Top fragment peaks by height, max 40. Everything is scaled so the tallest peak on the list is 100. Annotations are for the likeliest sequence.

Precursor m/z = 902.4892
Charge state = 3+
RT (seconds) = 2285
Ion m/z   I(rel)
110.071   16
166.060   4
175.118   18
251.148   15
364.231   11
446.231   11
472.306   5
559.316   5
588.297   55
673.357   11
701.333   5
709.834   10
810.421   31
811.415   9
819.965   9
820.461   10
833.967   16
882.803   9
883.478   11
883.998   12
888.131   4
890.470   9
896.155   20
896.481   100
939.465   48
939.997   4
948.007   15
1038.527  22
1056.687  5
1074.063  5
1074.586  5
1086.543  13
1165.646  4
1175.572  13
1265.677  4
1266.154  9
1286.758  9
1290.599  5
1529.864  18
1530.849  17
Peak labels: 896.481 -> p-H2O^3 | 588.297 -> y10^2 | 939.465 -> y8 | 810.421 -> y7 | 1038.527 -> y9 | 175.118 -> y1 | 1530.849 -> b13 | 110.071 -> Imm-H | 251.148 -> int HL | 1086.543 -> y19^2 | 1175.572 -> y10 | 883.998 -> b15^2 | 673.357 -> y6 | 446.231 -> y4 | 709.834 -> y12^2 | 1266.154 -> b22^2 | 559.316 -> y5 | 1290.599 -> y11 | 1074.063 -> b18^2 | 701.333 -> y12-NH3^2 | 939.997 -> b16-NH3^2
Candidates, best first: {"(ac)-IHLKPVTLLTEQDHVEHNLAAER": "80%", "IHLK(ac)PVTLLTEQDHVEHNLAAER": "10%"}
Too few site-determining ions to place the modification firmly.
From protein: Acetyl-coenzyme A thioesterase (ACOT12, Q8WYK0)

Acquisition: Organism(s): Homo sapiens. The proteins had been digested by trypsin. The technique used to fragment the peptides was HCD.